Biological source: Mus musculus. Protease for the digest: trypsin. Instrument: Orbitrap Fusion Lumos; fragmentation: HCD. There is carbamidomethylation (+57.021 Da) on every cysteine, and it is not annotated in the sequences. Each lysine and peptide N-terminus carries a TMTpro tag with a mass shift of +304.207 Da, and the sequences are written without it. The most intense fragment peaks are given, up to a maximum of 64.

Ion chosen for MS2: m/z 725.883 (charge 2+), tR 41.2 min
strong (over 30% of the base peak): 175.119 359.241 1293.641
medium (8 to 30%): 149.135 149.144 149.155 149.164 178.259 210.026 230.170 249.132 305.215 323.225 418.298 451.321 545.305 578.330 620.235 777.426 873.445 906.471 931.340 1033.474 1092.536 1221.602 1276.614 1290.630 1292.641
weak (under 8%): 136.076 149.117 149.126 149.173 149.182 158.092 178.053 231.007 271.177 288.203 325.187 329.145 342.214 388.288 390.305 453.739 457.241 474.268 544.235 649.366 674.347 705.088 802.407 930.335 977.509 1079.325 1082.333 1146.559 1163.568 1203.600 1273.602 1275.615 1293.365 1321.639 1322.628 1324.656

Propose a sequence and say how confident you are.
LCAQEADALR, 90%

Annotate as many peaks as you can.
158.092 = y1-NH3, 175.119 = y1, 271.177 = y2-NH3, 288.203 = y2, 305.215 = intact tag, 329.145 = AQE internal, 342.214 = y3-NH3, 359.241 = y3, 390.305 = a1, 418.298 = b1, 457.241 = y4-NH3, 474.268 = y4, 545.305 = y5, 578.330 = b2, 649.366 = b3, 674.347 = y6, 777.426 = b4, 802.407 = y7, 873.445 = y8, 906.471 = b5, 977.509 = b6, 1033.474 = y9, 1092.536 = b7, 1163.568 = b8

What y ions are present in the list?
y1, y2, y3, y4, y5, y6, y7, y8 and y9.

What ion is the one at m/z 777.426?
That's b4 at m/z 777.426, in other words the first 4 residues (LCAQ), charge 1+.

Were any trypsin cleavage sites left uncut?
Count: 0.